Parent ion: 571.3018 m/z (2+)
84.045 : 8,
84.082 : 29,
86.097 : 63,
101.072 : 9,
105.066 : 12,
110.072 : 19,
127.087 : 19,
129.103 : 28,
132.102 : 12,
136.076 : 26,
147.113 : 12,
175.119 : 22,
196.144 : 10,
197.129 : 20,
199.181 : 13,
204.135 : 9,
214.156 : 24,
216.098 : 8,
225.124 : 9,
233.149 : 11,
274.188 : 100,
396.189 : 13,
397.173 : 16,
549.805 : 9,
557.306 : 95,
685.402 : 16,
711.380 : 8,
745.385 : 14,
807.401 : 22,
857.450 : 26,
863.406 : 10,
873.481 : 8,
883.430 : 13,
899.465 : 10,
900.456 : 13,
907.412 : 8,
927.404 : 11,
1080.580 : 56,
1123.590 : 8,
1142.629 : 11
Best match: QLGDK[Carbamyl]PADVR
Probability: 0.40
Labelled peaks: Q-NH3 immonium 84.045; L/I immonium 86.097; a1 101.072; y1 175.119; a2 214.156; b2-NH3 225.124; y2 274.188; b4-H2O 396.189; b4-NH3 397.173; y5 557.306; y6-NH3 711.380; y8-NH3 883.430; y8 900.456

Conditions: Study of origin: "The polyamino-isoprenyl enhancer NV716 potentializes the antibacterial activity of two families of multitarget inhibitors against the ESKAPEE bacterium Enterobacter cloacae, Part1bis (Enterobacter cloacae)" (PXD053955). Species of origin: Enterobacter cloacae. Cleavage enzyme: trypsin. Recorded on Q Exactive Plus. Fragments with a clear isotope pattern were recalculated as singly charged ions.